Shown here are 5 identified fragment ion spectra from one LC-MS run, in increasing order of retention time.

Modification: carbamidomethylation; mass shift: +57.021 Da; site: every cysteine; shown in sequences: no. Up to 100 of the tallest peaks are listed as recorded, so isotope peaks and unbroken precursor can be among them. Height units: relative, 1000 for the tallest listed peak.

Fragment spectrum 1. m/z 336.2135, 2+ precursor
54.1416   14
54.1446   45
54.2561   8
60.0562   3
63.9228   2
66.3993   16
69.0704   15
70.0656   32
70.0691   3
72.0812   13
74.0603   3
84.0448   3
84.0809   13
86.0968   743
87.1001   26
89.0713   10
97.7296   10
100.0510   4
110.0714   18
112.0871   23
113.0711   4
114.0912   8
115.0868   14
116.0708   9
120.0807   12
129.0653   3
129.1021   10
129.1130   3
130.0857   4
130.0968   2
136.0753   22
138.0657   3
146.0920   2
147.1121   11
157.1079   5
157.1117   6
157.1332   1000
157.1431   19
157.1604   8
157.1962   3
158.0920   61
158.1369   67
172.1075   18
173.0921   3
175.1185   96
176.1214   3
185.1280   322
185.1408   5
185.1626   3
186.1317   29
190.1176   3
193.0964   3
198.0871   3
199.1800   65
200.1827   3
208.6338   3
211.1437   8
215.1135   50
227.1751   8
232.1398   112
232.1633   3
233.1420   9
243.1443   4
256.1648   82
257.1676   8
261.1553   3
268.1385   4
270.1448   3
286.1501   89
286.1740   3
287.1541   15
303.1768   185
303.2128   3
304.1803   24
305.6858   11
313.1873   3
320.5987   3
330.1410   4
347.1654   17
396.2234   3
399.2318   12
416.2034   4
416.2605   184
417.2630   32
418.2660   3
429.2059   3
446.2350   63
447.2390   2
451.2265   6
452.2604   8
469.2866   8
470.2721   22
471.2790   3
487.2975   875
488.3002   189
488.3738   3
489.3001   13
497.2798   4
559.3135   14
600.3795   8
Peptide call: AIAIAGR
Assignment confidence: 0.95
What each peak is: 175.1185: y1 | 232.1398: y2 | 303.1768: y3 | 416.2605: y4 | 208.6338: y4^2+ | 487.2975: y5 | 600.3795: y6 | 185.1280: b2 | 256.1648: b3 | 157.1079: y1-18 | 158.0920: y1-17 | 215.1135: y2-17 | 286.1501: y3-17 | 399.2318: y4-17 | 470.2721: y5-17 | 157.1332: a2 | 129.0653: int. AG | 313.1873: int. AIAG | 86.0968: imm(L/I) | 112.0871: imm(R-17) | 129.1130: imm(R) | 87.1001: imm(L/I) 13C | 176.1214: y1 13C | 186.1317: b2 13C | 233.1420: y2 13C | 257.1676: b3 13C | 287.1541: y3-17 13C | 304.1803: y3 13C | 417.2630: y4 13C | 418.2660: y4 13C2 | 471.2790: y5-17 13C | 488.3002: y5 13C | 489.3001: y5 13C2

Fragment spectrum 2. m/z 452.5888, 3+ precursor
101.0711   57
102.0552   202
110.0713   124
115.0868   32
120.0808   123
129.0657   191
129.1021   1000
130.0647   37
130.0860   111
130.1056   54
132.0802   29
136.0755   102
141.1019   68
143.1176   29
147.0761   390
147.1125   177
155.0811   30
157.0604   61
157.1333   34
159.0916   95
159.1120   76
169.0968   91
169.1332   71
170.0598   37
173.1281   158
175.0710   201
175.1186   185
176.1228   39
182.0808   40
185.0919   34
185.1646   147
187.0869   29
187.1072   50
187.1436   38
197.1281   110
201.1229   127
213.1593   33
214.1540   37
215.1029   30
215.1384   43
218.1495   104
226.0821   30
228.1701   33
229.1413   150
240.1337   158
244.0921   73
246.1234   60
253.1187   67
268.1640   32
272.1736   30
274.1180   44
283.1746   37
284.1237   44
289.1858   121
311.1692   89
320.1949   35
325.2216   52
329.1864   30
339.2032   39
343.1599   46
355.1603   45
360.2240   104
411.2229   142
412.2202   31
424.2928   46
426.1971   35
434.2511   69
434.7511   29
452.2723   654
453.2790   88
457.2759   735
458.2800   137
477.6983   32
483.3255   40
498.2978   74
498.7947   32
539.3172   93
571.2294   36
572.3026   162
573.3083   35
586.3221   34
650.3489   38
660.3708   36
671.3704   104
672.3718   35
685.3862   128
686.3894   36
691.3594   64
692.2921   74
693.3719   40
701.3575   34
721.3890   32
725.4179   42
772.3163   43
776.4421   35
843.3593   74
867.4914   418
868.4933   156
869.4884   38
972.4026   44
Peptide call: SSSVKPVVDPAAAK
Assignment confidence: 0.99
What each peak is: 147.1125: y1 | 218.1495: y2 | 289.1858: y3 | 360.2240: y4 | 457.2759: y5 | 229.1413: y5^2+ | 572.3026: y6 | 671.3704: y7 | 867.4914: y9 | 434.2511: y9^2+ | 498.2978: y10^2+ | 175.0710: b2 | 586.3221: b6 | 685.3862: b7 | 129.1021: y1-18 | 130.0860: y1-17 | 201.1229: y2-17 | 539.3172: y11-17^2+ | 157.0604: b2-18 | 244.0921: b3-18 | 343.1599: b4-18 | 147.0761: a2 | 240.1337: int. PAA | 284.1237: int. DPA | 311.1692: int. PAAA | 325.2216: int. VKP | 355.1603: int. DPAA | 411.2229: int. PVVD | 424.2928: int. VKPV | 130.1056: y1-18 13C | 434.7511: y9^2+ 13C | 458.2800: y5 13C | 498.7947: y10^2+ 13C | 573.3083: y6 13C | 672.3718: y7 13C | 686.3894: b7 13C | 868.4933: y9 13C

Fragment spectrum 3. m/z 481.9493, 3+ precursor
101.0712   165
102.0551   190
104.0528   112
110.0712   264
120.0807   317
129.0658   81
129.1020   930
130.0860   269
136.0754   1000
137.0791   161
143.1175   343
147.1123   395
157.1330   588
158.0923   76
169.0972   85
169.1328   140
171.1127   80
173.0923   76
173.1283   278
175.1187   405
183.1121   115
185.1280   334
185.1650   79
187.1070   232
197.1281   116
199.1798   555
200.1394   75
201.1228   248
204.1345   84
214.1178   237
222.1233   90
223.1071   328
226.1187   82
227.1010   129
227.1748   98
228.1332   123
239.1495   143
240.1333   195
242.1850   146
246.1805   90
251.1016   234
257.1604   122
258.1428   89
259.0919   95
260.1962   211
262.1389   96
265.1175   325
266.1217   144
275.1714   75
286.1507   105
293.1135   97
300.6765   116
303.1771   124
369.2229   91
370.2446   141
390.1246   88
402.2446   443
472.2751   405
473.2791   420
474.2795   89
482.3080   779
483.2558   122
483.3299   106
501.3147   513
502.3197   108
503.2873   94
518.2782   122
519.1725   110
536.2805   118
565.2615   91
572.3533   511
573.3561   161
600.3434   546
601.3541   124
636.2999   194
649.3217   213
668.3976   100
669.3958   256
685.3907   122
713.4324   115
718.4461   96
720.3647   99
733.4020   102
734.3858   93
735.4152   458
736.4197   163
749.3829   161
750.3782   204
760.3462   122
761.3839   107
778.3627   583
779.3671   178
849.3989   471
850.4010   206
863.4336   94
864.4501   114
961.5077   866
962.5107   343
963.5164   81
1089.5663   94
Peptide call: IIKQPEYAVVQR
Assignment confidence: 0.99
What each peak is: 175.1187: y1 | 303.1771: y2 | 402.2446: y3 | 501.3147: y4 | 572.3533: y5 | 735.4152: y6 | 864.4501: y7 | 961.5077: y8 | 1089.5663: y9 | 227.1748: b2 | 158.0923: y1-17 | 286.1507: y2-17 | 536.2805: y9-18^2+ | 169.1328: b3-18^2+ | 199.1798: a2 | 370.2446: int. IKQ | 483.2558: int. KQPE | 101.0712: imm(Q) | 102.0551: imm(E) | 136.0754: imm(Y) | 137.0791: imm(Y) 13C | 502.3197: y4 13C | 573.3561: y5 13C | 736.4197: y6 13C | 962.5107: y8 13C | 963.5164: y8 13C2

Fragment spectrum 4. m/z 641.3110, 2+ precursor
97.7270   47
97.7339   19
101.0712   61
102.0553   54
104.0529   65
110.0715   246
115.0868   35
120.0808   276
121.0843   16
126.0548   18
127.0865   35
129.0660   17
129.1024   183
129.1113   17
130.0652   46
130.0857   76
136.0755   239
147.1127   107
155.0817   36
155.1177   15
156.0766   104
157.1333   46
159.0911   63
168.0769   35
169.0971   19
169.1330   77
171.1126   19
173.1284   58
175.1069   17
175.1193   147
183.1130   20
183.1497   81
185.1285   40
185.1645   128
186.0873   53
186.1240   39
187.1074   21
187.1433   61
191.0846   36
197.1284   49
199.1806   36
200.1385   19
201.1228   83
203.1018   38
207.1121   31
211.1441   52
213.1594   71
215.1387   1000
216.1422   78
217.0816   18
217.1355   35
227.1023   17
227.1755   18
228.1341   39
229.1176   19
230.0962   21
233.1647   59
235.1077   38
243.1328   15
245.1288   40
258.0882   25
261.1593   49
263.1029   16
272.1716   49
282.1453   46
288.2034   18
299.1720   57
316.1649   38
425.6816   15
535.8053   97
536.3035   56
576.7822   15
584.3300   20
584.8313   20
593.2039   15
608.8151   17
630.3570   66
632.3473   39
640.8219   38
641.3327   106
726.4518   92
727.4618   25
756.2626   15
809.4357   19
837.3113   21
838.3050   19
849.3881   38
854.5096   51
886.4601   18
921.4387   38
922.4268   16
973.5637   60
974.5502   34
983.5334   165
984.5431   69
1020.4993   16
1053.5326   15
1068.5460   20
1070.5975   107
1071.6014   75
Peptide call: SCGSNSYVLVPV
Assignment confidence: 0.90
What each peak is: 215.1387: y2 | 593.2039: b6 | 756.2626: b7 | 197.1284: y2-18 | 837.3113: b8-18 | 136.0755: imm(Y) | 216.1422: y2 13C

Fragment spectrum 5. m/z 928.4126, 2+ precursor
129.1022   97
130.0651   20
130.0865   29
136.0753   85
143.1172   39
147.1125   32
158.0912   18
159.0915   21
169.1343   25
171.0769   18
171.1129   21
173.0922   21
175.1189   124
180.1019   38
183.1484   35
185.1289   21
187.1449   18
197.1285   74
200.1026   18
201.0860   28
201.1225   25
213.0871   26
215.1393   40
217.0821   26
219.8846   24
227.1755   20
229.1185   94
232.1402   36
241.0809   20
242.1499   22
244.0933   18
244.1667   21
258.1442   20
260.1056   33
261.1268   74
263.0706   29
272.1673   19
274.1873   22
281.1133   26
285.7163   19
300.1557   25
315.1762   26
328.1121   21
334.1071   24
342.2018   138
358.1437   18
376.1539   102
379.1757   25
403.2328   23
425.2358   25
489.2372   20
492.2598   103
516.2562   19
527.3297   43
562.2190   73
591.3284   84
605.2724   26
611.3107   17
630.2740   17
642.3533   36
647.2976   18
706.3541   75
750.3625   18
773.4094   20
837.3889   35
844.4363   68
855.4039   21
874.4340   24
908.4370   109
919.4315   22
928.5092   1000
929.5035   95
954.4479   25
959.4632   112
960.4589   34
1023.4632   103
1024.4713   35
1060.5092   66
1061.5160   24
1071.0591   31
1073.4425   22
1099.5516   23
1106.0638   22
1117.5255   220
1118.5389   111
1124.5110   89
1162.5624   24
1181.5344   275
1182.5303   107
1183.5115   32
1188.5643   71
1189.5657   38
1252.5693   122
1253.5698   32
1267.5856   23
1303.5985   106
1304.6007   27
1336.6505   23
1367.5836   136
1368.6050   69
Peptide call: LDLM(ox)DAGTDAMDVLM(ox)GR
Assignment confidence: 0.99
What each peak is: 175.1189: y1 | 232.1402: y2 | 379.1757: y3 | 492.2598: y4 | 591.3284: y5 | 706.3541: y6 | 837.3889: y7 | 908.4370: y8 | 1023.4632: y9 | 1124.5110: y10 | 1181.5344: y11 | 1252.5693: y12 | 1367.5836: y13 | 229.1185: b2 | 342.2018: b3 | 489.2372: b4 | 158.0912: y1-17 | 315.1762: y3-64 | 527.3297: y5-64 | 642.3533: y6-64 | 844.4363: y8-64 | 959.4632: y9-64 | 1060.5092: y10-64 | 1117.5255: y11-64 | 1188.5643: y12-64 | 1303.5985: y13-64 | 425.2358: b4-64 | 201.1225: a2 | 244.0933: int. DAG | 334.1071: int. M(ox)DA | 376.1539: int. DLM(ox) | 960.4589: y9-64 13C | 1024.4713: y9 13C | 1061.5160: y10-64 13C | 1182.5303: y11 13C | 1189.5657: y12-64 13C | 1253.5698: y12 13C | 1304.6007: y13-64 13C

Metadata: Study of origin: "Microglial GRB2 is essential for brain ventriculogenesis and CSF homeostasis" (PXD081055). Sample source (organism): Mus musculus. Peptides were generated by digestion with trypsin. Instrument used: Q Exactive Plus. Fragmentation used: HCD.